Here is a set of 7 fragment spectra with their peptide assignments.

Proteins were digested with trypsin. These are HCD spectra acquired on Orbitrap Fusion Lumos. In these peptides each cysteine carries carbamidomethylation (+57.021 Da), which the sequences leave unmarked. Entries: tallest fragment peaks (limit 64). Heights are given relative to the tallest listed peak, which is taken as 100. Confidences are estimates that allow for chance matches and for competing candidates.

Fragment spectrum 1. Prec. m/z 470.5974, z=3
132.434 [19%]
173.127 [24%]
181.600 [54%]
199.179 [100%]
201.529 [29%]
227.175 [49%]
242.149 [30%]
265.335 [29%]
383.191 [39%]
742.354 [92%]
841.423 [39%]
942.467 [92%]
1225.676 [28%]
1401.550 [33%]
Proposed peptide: ILLQTVNSTHQR [90%]
Monoisotopic mass: 1408.7787 Da; Explained intensity: 61%; Observed mass: 1408.770 Da
Labelled peaks:
132.434 [19%] (?)
173.127 [24%] (?)
181.600 [54%] (?)
199.179 [100%] (a2)
201.529 [29%] (?)
227.175 [49%] (b2)
242.149 [30%] (internal LQ)
265.335 [29%] (?)
383.191 [39%] (?)
742.354 [92%] (y6)
841.423 [39%] (y7)
942.467 [92%] (y8)
1225.676 [28%] (?)
1401.550 [33%] (?)

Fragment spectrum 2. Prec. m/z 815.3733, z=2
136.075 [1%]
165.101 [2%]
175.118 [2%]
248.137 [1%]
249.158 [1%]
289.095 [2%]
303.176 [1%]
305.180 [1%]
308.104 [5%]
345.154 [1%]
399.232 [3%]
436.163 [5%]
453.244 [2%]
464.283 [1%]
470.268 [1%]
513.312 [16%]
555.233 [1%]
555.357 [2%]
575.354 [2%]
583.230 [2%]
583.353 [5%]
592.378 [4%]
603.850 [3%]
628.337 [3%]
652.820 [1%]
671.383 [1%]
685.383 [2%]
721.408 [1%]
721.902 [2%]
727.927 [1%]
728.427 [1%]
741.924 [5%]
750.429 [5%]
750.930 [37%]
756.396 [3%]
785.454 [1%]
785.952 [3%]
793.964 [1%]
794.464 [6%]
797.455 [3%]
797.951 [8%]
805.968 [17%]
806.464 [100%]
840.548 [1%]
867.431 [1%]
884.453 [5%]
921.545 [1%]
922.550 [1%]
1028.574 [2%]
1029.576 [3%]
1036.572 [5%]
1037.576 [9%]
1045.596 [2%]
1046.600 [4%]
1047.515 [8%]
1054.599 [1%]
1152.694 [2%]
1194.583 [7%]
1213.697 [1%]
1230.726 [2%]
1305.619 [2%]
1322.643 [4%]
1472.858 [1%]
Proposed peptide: FCQFYQQDPLQR [99%]
Monoisotopic mass: 1628.7406 Da; Explained intensity: 21%; Observed mass: 1628.732 Da
Labelled peaks:
136.075 [1%] (immonium Y)
165.101 [2%] (?)
175.118 [2%] (y1)
248.137 [1%] (?)
249.158 [1%] (?)
289.095 [2%] (?)
303.176 [1%] (y2)
305.180 [1%] (?)
308.104 [5%] (b2)
345.154 [1%] (?)
399.232 [3%] (y3-NH3)
436.163 [5%] (b3)
453.244 [2%] (?)
464.283 [1%] (?)
470.268 [1%] (?)
513.312 [16%] (y4)
555.233 [1%] (a4)
555.357 [2%] (?)
575.354 [2%] (?)
583.230 [2%] (b4)
583.353 [5%] (?)
592.378 [4%] (?)
603.850 [3%] (?)
628.337 [3%] (y5)
652.820 [1%] (y10-H2O++)
671.383 [1%] (?)
685.383 [2%] (?)
721.408 [1%] (?)
721.902 [2%] (?)
727.927 [1%] (?)
728.427 [1%] (?)
741.924 [5%] (?)
750.429 [5%] (?)
750.930 [37%] (?)
756.396 [3%] (y6)
785.454 [1%] (?)
785.952 [3%] (?)
793.964 [1%] (?)
794.464 [6%] (?)
797.455 [3%] (?)
797.951 [8%] (?)
805.968 [17%] (?)
806.464 [100%] (?)
840.548 [1%] (?)
867.431 [1%] (y7-NH3)
884.453 [5%] (y7)
921.545 [1%] (?)
922.550 [1%] (?)
1028.574 [2%] (?)
1029.576 [3%] (?)
1036.572 [5%] (?)
1037.576 [9%] (?)
1045.596 [2%] (?)
1046.600 [4%] (?)
1047.515 [8%] (y8)
1054.599 [1%] (?)
1152.694 [2%] (?)
1194.583 [7%] (y9)
1213.697 [1%] (?)
1230.726 [2%] (?)
1305.619 [2%] (y10-NH3)
1322.643 [4%] (y10)
1472.858 [1%] (?)

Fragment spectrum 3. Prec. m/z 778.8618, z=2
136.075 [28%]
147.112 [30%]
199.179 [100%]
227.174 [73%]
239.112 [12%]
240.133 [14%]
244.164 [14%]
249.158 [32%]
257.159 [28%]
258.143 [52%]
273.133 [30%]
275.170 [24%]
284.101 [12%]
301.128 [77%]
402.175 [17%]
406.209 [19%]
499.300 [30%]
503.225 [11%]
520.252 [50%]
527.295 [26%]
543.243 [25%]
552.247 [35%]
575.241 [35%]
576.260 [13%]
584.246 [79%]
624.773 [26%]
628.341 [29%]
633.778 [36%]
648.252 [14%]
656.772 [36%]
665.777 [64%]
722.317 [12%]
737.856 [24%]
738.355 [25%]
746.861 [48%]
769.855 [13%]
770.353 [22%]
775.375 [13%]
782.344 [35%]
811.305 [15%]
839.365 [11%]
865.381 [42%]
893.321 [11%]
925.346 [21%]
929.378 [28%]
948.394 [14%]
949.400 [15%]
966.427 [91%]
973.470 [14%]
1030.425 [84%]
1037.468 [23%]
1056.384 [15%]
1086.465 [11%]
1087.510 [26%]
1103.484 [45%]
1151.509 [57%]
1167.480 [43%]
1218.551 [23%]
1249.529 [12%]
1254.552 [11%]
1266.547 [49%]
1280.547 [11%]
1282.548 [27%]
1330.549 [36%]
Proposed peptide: IIYHTM(ox)FDNMQK [99%]
Monoisotopic mass: 1555.7163 Da; Explained intensity: 84%; Observed mass: 1555.709 Da
Labelled peaks:
136.075 [28%] (immonium Y)
147.112 [30%] (y1)
199.179 [100%] (a2)
227.174 [73%] (b2)
239.112 [12%] (internal HT)
240.133 [14%] (?)
244.164 [14%] (?)
249.158 [32%] (?)
257.159 [28%] (y2-H2O)
258.143 [52%] (y2-NH3)
273.133 [30%] (internal YH-CO)
275.170 [24%] (y2)
284.101 [12%] (?)
301.128 [77%] (internal YH)
402.175 [17%] (internal YHT)
406.209 [19%] (y3)
499.300 [30%] (a4)
503.225 [11%] (y4-NH3)
520.252 [50%] (y4)
527.295 [26%] (b4)
543.243 [25%] (?)
552.247 [35%] (y9-CH4SO++)
575.241 [35%] (y9-H2O++)
576.260 [13%] (b9++)
584.246 [79%] (y9++)
624.773 [26%] (?)
628.341 [29%] (b5)
633.778 [36%] (y10-CH4SO++)
648.252 [14%] (?)
656.772 [36%] (y10-H2O++)
665.777 [64%] (y10++)
722.317 [12%] (y11++)
737.856 [24%] (?)
738.355 [25%] (?)
746.861 [48%] (prec-CH4SO++)
769.855 [13%] (prec-H2O++)
770.353 [22%] (prec-NH3++)
775.375 [13%] (b6)
782.344 [35%] (y6)
811.305 [15%] (?)
839.365 [11%] (?)
865.381 [42%] (y7-CH4SO)
893.321 [11%] (?)
925.346 [21%] (?)
929.378 [28%] (y7)
948.394 [14%] (?)
949.400 [15%] (?)
966.427 [91%] (y8-CH4SO)
973.470 [14%] (b8-CH4SO)
1030.425 [84%] (y8)
1037.468 [23%] (b8)
1056.384 [15%] (?)
1086.465 [11%] (?)
1087.510 [26%] (b9-CH4SO)
1103.484 [45%] (y9-CH4SO)
1151.509 [57%] (b9)
1167.480 [43%] (y9)
1218.551 [23%] (b10-CH4SO)
1249.529 [12%] (?)
1254.552 [11%] (a10)
1266.547 [49%] (y10-CH4SO)
1280.547 [11%] (?)
1282.548 [27%] (b10)
1330.549 [36%] (y10)

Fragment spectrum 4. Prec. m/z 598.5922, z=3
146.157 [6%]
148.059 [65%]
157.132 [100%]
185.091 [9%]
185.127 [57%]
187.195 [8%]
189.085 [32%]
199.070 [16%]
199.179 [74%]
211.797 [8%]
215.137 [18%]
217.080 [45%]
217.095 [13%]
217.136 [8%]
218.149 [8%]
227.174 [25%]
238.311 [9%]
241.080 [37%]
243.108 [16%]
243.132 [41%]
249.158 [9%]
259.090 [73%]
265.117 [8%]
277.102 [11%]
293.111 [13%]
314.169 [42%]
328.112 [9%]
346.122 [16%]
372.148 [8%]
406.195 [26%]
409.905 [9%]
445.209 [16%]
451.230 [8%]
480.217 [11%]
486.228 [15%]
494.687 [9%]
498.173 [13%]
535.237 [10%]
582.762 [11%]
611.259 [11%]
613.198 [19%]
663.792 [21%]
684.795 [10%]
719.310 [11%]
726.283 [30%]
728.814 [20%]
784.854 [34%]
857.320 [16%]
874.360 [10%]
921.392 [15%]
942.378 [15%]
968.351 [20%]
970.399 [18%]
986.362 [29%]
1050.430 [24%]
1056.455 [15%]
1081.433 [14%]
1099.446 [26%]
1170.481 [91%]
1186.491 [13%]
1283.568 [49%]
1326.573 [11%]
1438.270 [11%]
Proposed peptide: ALEMIDMHGGDLFSEE [90%]
Monoisotopic mass: 1792.7648 Da; Explained intensity: 36%; Observed mass: 1792.755 Da
Labelled peaks:
146.157 [6%] (?)
148.059 [65%] (y1)
157.132 [100%] (a2)
185.091 [9%] (?)
185.127 [57%] (b2)
187.195 [8%] (?)
189.085 [32%] (?)
199.070 [16%] (?)
199.179 [74%] (?)
211.797 [8%] (?)
215.137 [18%] (?)
217.080 [45%] (?)
217.095 [13%] (?)
217.136 [8%] (?)
218.149 [8%] (?)
227.174 [25%] (?)
238.311 [9%] (?)
241.080 [37%] (?)
243.108 [16%] (?)
243.132 [41%] (?)
249.158 [9%] (?)
259.090 [73%] (y2-H2O)
265.117 [8%] (?)
277.102 [11%] (y2)
293.111 [13%] (?)
314.169 [42%] (b3)
328.112 [9%] (?)
346.122 [16%] (y3-H2O)
372.148 [8%] (?)
406.195 [26%] (?)
409.905 [9%] (?)
445.209 [16%] (b4)
451.230 [8%] (?)
480.217 [11%] (?)
486.228 [15%] (?)
494.687 [9%] (?)
498.173 [13%] (?)
535.237 [10%] (?)
582.762 [11%] (?)
611.259 [11%] (?)
613.198 [19%] (?)
663.792 [21%] (?)
684.795 [10%] (?)
719.310 [11%] (?)
726.283 [30%] (?)
728.814 [20%] (?)
784.854 [34%] (?)
857.320 [16%] (?)
874.360 [10%] (?)
921.392 [15%] (?)
942.378 [15%] (?)
968.351 [20%] (?)
970.399 [18%] (?)
986.362 [29%] (?)
1050.430 [24%] (?)
1056.455 [15%] (?)
1081.433 [14%] (?)
1099.446 [26%] (?)
1170.481 [91%] (b11)
1186.491 [13%] (?)
1283.568 [49%] (b12)
1326.573 [11%] (?)
1438.270 [11%] (?)

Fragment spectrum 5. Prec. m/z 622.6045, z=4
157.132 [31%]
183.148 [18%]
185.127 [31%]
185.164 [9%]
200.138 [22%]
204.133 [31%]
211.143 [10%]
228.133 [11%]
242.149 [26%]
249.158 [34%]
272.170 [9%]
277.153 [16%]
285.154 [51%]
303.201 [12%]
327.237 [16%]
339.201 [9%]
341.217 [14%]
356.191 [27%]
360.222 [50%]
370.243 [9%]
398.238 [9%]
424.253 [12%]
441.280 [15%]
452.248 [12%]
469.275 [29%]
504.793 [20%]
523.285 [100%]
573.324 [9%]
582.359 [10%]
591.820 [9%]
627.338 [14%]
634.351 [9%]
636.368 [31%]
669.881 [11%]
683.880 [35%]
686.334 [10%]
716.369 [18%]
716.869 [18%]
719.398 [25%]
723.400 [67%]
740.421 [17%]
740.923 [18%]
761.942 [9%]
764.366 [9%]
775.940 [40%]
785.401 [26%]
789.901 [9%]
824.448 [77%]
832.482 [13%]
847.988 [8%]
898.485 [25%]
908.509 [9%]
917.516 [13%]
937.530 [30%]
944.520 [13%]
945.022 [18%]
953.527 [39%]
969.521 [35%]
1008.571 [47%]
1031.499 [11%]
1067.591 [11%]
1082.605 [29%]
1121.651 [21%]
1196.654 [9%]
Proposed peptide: IAGINIPDHKHAVIALTSIYGVGK [99%]
Monoisotopic mass: 2486.4009 Da; Explained intensity: 74%; Observed mass: 2486.389 Da
Labelled peaks:
157.132 [31%] (a2)
183.148 [18%] (internal IP-CO)
185.127 [31%] (b2)
185.164 [9%] (?)
200.138 [22%] (internal IN-CO)
204.133 [31%] (y2)
211.143 [10%] (internal IP)
228.133 [11%] (internal IN)
242.149 [26%] (b3)
249.158 [34%] (internal IY-CO)
272.170 [9%] (?)
277.153 [16%] (internal IY)
285.154 [51%] (internal GIN)
303.201 [12%] (y3)
327.237 [16%] (?)
339.201 [9%] (?)
341.217 [14%] (internal INI)
356.191 [27%] (internal AGIN)
360.222 [50%] (y4)
370.243 [9%] (?)
398.238 [9%] (internal GINI)
424.253 [12%] (?)
441.280 [15%] (a5)
452.248 [12%] (b5-NH3)
469.275 [29%] (b5)
504.793 [20%] (?)
523.285 [100%] (y5)
573.324 [9%] (?)
582.359 [10%] (b6)
591.820 [9%] (?)
627.338 [14%] (?)
634.351 [9%] (b12++)
636.368 [31%] (y6)
669.881 [11%] (?)
683.880 [35%] (b13++)
686.334 [10%] (internal PDHKHA)
716.369 [18%] (?)
716.869 [18%] (?)
719.398 [25%] (?)
723.400 [67%] (y7)
740.421 [17%] (b14++)
740.923 [18%] (b14++ isotope)
761.942 [9%] (?)
764.366 [9%] (?)
775.940 [40%] (b15++)
785.401 [26%] (?)
789.901 [9%] (?)
824.448 [77%] (y8)
832.482 [13%] (b16++)
847.988 [8%] (?)
898.485 [25%] (?)
908.509 [9%] (?)
917.516 [13%] (b18-H2O++)
937.530 [30%] (y9)
944.520 [13%] (y18-H2O++)
945.022 [18%] (y18-NH3++)
953.527 [39%] (y18++)
969.521 [35%] (?)
1008.571 [47%] (y10)
1031.499 [11%] (?)
1067.591 [11%] (?)
1082.605 [29%] (?)
1121.651 [21%] (y11)
1196.654 [9%] (b11)

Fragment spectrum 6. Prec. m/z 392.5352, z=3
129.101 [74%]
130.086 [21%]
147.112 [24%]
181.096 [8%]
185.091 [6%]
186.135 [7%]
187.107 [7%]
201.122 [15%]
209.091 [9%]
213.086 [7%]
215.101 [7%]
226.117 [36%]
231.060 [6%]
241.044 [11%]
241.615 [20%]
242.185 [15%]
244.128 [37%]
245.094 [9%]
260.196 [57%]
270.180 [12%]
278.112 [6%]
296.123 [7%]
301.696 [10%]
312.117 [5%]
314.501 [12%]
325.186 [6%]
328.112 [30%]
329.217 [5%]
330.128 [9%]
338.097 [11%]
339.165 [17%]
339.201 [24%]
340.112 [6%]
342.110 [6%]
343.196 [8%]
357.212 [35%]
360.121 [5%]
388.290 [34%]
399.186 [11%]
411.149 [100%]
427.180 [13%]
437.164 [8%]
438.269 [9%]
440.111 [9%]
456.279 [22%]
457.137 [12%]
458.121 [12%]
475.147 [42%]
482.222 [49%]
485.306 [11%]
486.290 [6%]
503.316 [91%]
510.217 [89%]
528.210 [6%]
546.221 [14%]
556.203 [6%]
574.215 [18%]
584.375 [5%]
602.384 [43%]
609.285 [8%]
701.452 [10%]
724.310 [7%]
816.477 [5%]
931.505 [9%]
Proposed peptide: M(ox)PDDVVDKLK [99%]
Monoisotopic mass: 1174.5904 Da; Explained intensity: 70%; Observed mass: 1174.584 Da
Labelled peaks:
129.101 [74%] (y1-H2O)
130.086 [21%] (y1-NH3)
147.112 [24%] (y1)
181.096 [8%] (b2-CH4SO)
185.091 [6%] (?)
186.135 [7%] (y3-NH3++)
187.107 [7%] (?)
201.122 [15%] (?)
209.091 [9%] (?)
213.086 [7%] (?)
215.101 [7%] (?)
226.117 [36%] (?)
231.060 [6%] (?)
241.044 [11%] (?)
241.615 [20%] (?)
242.185 [15%] (y2-H2O)
244.128 [37%] (?)
245.094 [9%] (b2)
260.196 [57%] (y2)
270.180 [12%] (?)
278.112 [6%] (?)
296.123 [7%] (b3-CH4SO)
301.696 [10%] (y5++)
312.117 [5%] (?)
314.501 [12%] (?)
325.186 [6%] (?)
328.112 [30%] (internal PDD)
329.217 [5%] (?)
330.128 [9%] (internal DDV)
338.097 [11%] (?)
339.165 [17%] (?)
339.201 [24%] (?)
340.112 [6%] (?)
342.110 [6%] (b3-H2O)
343.196 [8%] (internal VDK)
357.212 [35%] (internal DKL)
360.121 [5%] (b3)
388.290 [34%] (y3)
399.186 [11%] (?)
411.149 [100%] (b4-CH4SO)
427.180 [13%] (internal PDDV)
437.164 [8%] (?)
438.269 [9%] (?)
440.111 [9%] (?)
456.279 [22%] (internal VDKL)
457.137 [12%] (b4-H2O)
458.121 [12%] (?)
475.147 [42%] (b4)
482.222 [49%] (?)
485.306 [11%] (y4-H2O)
486.290 [6%] (y4-NH3)
503.316 [91%] (y4)
510.217 [89%] (b5-CH4SO)
528.210 [6%] (?)
546.221 [14%] (a5)
556.203 [6%] (b5-H2O)
574.215 [18%] (b5)
584.375 [5%] (y5-H2O)
602.384 [43%] (y5)
609.285 [8%] (b6-CH4SO)
701.452 [10%] (y6)
724.310 [7%] (b7-CH4SO)
816.477 [5%] (y7)
931.505 [9%] (y8)

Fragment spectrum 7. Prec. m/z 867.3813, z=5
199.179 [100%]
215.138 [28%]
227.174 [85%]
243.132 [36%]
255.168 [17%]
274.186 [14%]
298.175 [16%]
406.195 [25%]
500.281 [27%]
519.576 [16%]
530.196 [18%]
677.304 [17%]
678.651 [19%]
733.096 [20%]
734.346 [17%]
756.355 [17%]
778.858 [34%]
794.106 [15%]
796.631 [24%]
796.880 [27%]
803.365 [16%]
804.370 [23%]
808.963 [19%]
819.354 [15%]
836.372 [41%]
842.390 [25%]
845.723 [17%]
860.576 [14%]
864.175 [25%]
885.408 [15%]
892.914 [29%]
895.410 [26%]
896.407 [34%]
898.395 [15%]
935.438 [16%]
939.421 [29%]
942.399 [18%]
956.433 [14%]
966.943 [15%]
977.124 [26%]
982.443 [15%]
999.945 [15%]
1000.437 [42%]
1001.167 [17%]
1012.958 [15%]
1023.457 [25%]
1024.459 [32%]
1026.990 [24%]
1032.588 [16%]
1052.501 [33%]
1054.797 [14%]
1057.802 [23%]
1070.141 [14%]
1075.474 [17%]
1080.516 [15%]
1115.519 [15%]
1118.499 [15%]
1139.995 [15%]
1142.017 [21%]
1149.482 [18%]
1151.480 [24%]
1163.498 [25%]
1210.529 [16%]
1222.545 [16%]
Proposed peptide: YDNHLLEDYTEEEFKQMDTFIDHDRDM(ox)TFSYAAVK [90%]
Monoisotopic mass: 4331.8940 Da; Explained intensity: 20%; Observed mass: 4331.870 Da
Labelled peaks:
199.179 [100%] (?)
215.138 [28%] (?)
227.174 [85%] (?)
243.132 [36%] (?)
255.168 [17%] (?)
274.186 [14%] (?)
298.175 [16%] (?)
406.195 [25%] (?)
500.281 [27%] (?)
519.576 [16%] (y13+++)
530.196 [18%] (b4)
677.304 [17%] (?)
678.651 [19%] (?)
733.096 [20%] (?)
734.346 [17%] (?)
756.355 [17%] (b6)
778.858 [34%] (y13++)
794.106 [15%] (?)
796.631 [24%] (?)
796.880 [27%] (?)
803.365 [16%] (?)
804.370 [23%] (y14-CH4SO++)
808.963 [19%] (?)
819.354 [15%] (?)
836.372 [41%] (y14++)
842.390 [25%] (?)
845.723 [17%] (y21+++)
860.576 [14%] (?)
864.175 [25%] (?)
885.408 [15%] (b7)
892.914 [29%] (y15++)
895.410 [26%] (?)
896.407 [34%] (?)
898.395 [15%] (?)
935.438 [16%] (?)
939.421 [29%] (?)
942.399 [18%] (?)
956.433 [14%] (?)
966.943 [15%] (?)
977.124 [26%] (?)
982.443 [15%] (?)
999.945 [15%] (?)
1000.437 [42%] (b8)
1001.167 [17%] (?)
1012.958 [15%] (?)
1023.457 [25%] (?)
1024.459 [32%] (?)
1026.990 [24%] (?)
1032.588 [16%] (?)
1052.501 [33%] (?)
1054.797 [14%] (?)
1057.802 [23%] (?)
1070.141 [14%] (?)
1075.474 [17%] (?)
1080.516 [15%] (?)
1115.519 [15%] (?)
1118.499 [15%] (?)
1139.995 [15%] (y19++)
1142.017 [21%] (?)
1149.482 [18%] (?)
1151.480 [24%] (?)
1163.498 [25%] (b9)
1210.529 [16%] (?)
1222.545 [16%] (?)